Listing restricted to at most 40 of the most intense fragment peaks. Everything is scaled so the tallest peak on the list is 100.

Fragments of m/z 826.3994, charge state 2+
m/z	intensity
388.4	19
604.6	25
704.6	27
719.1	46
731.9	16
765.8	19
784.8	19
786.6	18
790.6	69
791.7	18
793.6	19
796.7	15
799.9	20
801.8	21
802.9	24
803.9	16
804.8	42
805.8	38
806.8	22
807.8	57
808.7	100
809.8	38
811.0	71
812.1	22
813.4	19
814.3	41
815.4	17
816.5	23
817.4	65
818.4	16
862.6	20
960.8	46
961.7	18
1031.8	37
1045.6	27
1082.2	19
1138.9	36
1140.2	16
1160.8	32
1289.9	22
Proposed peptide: SKFEEAGIWYEHR
Confidence: confident, 99%
Other contenders: none in contention
Modified residues: none
Molecular formula: C76H106N20O22
Calculated mass: 1650.7791 Da
Share of listed intensity explained: 32%
Cleavages seen: 7 of 12
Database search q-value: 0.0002
Measured neutral mass: 1650.784 Da
Residues the ladder does not order: S1-K2, G7-I8, Y10-R13
Labelled peaks:
- y4, 604.6
- y5, 790.6
- y7, 960.8
- y8, 1031.8
- y9, 1160.8
- y10, 1289.9
- y11^2, 719.1
- b8, 862.6
- precursor-18^2, 817.4
- y5 isotope, 791.7
- y7 isotope, 961.7

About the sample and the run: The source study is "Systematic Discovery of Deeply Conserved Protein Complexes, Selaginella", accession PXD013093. This sample is of Selaginella moellendorffii origin. Co-fractionation mass spectrometry of a native protein extract from the spike moss Selaginella moellendorffii to discover conserved protein complexes. One extract from green tissue was separated by size exclusion chromatography and by a triple-column ion exchange series, and each fraction was analysed by LC-MS/MS. Sample conditions: run type: fraction series; material: green tissue; extract: native protein extract, size exclusion chromatography; fraction: SEC fraction 20. Enzyme: trypsin. Acquisition instrument: Orbitrap Fusion Lumos. MS2 resolution: low (0.5 m/z tolerance).